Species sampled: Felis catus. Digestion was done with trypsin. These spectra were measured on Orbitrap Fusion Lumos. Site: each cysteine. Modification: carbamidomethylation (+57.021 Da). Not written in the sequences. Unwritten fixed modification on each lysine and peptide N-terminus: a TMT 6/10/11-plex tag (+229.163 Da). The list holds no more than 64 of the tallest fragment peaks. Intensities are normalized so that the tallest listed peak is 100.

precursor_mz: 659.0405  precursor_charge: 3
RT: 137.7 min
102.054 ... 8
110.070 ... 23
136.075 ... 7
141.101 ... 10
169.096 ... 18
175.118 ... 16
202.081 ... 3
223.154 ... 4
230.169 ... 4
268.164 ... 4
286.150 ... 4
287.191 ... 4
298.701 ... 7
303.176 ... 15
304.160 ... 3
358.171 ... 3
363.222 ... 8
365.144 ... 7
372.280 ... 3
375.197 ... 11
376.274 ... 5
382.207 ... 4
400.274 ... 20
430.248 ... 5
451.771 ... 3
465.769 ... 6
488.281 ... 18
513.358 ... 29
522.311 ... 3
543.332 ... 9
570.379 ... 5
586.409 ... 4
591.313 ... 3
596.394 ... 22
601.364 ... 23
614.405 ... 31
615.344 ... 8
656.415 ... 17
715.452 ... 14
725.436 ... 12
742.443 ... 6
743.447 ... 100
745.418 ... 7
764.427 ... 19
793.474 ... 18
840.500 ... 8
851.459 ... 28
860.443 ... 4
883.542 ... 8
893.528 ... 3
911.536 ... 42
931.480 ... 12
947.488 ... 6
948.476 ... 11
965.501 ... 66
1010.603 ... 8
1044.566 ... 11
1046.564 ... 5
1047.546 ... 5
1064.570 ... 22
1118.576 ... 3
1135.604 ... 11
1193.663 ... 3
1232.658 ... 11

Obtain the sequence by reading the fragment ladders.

The precursor's neutral mass is 1974.100 Da, given m/z 659.0405 and charge 3+.

Take water plus a proton (19.018) as the start and read the y series from the C-terminus:
y1 175.118: +156.100 = R
y2 304.160: +129.042 = E
y3 375.197: +71.037 = A
y4 488.281: +113.084 = L/I
y5 601.364: +113.083 = L/I
y6 764.427: +163.063 = Y
y7 851.459: +87.032 = S
y8 965.501: +114.042 = N
y9 1064.570: +99.069 = V
y10 1135.604: +71.034 = A
y11 1232.658: +97.054 = P
Difference between MH+ and the last y ion: 742.45 = an unresolved gap

In the b series, reading runs from the N-terminus and begins at a proton (1.007):
b1 287.191: +286.184 = G with the terminal +229.16
b2 400.274: +113.083 = L/I
b3 513.358: +113.084 = L/I
b4 614.405: +101.047 = T
b5 743.447: +129.042 = E
b6 840.500: +97.053 = P
b7 911.536: +71.036 = A
b8 1010.603: +99.067 = V

matched_peptide = GLLTEPAVNSYLLAER; calculated_mass = 1974.099 Da. Caveat: nothing in these steps tells L from I.

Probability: 99%
Peak annotations: imm. E = 102.054; imm. Y = 136.075; int. PA-CO = 141.101; int. PA = 169.096; y1 = 175.118; int. NS = 202.081; tag ion = 230.169; int. PAV = 268.164; y2-H2O = 286.150; b1 = 287.191; y2 = 304.160; y3-NH3 = 358.171; int. NSY = 365.144; a2 = 372.280; y3 = 375.197; int. PAVN = 382.207; b2 = 400.274; y4 = 488.281; b3 = 513.358; a4 = 586.409; b4-H2O = 596.394; y5 = 601.364; b4 = 614.405; a5 = 715.452; b5-H2O = 725.436; b5 = 743.447; y6 = 764.427; b6 = 840.500; y7 = 851.459; a7 = 883.542; b7-H2O = 893.528; b7 = 911.536; y8-H2O = 947.488; y8-NH3 = 948.476; y8 = 965.501; b8 = 1010.603; y9-H2O = 1046.564; y9-NH3 = 1047.546; y9 = 1064.570; y10-NH3 = 1118.576; y10 = 1135.604; b10-H2O = 1193.663; y11 = 1232.658